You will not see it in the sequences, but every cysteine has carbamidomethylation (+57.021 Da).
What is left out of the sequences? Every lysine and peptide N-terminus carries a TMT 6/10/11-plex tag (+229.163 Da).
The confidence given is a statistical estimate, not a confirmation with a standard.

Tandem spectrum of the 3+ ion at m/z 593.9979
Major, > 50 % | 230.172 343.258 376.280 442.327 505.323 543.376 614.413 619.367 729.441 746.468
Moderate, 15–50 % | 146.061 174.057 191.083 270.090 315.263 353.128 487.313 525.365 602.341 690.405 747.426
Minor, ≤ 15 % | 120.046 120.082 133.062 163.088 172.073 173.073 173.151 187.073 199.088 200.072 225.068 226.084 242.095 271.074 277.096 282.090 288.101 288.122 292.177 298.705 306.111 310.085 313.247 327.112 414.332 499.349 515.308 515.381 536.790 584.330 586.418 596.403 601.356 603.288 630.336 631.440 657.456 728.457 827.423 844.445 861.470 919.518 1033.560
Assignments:
376.280 y1 +K
505.323 y2 +E
619.367 y3 +N
690.405 y4 +A
747.426 y5 +G
861.470 y6 +N
343.258 b1 +I
442.327 b2 +V
543.376 b3 +T
614.413 b4 +A
729.441 b5 +D
919.518 b6 +W[+3.9949]
1033.560 b7 +N
487.313 y2-H2O
601.356 y3-H2O
602.341 y3-NH3
844.445 y6-NH3
525.365 b3-H2O
596.403 b4-H2O
315.263 a1
414.332 a2
515.381 a3
586.418 a4
172.073 NG internal
187.073 AD internal
288.122 TAD internal
306.111 DW[+3.9949] internal
230.172 whole tag
Call: IVTADW[+3.9949]NGANEK
Certainty: probable
Close rivals: none close
Formula: C72[13C]8H128N18[15N]2O25
Calculated monoisotopic mass: 1778.9569 Da
Bond coverage: 11 of 11
Protein match: Major membrane immunogen, membrane-anchored lipoprotein (Dhaf_1503, B8FP30)
Taxon: Desulfitobacterium hafniense

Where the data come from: Taxon: Desulfitobacterium hafniense DCB-2. Sample details: strain: DCB-2; material: cells; extract: OFF-Gel peptide fraction; fraction: 01. Protein cleavage by trypsin. Fragmentation was carried out by HCD, with Orbitrap Fusion Lumos as the instrument.